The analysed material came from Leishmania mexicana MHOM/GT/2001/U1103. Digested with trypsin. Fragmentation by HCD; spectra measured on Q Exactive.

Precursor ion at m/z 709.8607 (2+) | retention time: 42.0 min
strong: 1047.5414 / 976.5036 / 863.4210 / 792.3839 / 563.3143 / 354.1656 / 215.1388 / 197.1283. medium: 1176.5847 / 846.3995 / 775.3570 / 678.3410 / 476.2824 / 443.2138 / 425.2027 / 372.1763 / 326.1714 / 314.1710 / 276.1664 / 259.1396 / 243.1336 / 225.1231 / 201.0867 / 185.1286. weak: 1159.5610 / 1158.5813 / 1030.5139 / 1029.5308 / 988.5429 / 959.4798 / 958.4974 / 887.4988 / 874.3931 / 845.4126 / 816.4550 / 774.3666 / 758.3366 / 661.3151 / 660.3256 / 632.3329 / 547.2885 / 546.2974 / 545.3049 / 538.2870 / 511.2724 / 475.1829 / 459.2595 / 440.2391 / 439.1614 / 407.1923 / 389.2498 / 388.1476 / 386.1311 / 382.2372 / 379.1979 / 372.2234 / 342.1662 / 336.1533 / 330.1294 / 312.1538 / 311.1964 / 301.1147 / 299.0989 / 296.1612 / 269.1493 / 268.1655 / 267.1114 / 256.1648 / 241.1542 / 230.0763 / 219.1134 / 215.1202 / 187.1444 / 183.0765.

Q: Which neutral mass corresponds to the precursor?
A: Result 1417.707 Da; calc: (m/z − 1.00728) × 2.

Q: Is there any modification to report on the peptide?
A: Nope.

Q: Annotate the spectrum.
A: 276.1664 y2 +TR; 389.2498 y3 +L; 476.2824 y4 +S; 563.3143 y5 +S; 678.3410 y6 +D; 792.3839 y7 +N; 863.4210 y8 +A; 976.5036 y9 +L; 1047.5414 y10 +A; 1176.5847 y11 +E; 243.1336 b2 +EL; 372.1763 b3 +E; 443.2138 b4 +A; 259.1396 y2-NH3; 372.2234 y3-NH3; 459.2595 y4-NH3; 545.3049 y5-H2O; 660.3256 y6-H2O; 661.3151 y6-NH3; 774.3666 y7-H2O; 775.3570 y7-NH3; 845.4126 y8-H2O; 846.3995 y8-NH3; 958.4974 y9-H2O; 959.4798 y9-NH3; 1029.5308 y10-H2O; 1030.5139 y10-NH3; 1158.5813 y11-H2O; 1159.5610 y11-NH3; 225.1231 b2-H2O; 354.1656 b3-H2O; 425.2027 b4-H2O; 538.2870 b5-H2O; 215.1388 a2; 183.0765 int(EA-H2O); 185.1286 int(AL); 201.0867 int(EA); 230.0763 int(ND); 256.1648 int(ALA); 296.1612 int(LEA-H2O); 301.1147 int(AND); 314.1710 int(LEA); 388.1476 int(ANDS)

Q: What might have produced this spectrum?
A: ELEALANDSSLTR
ID confidence: almost certain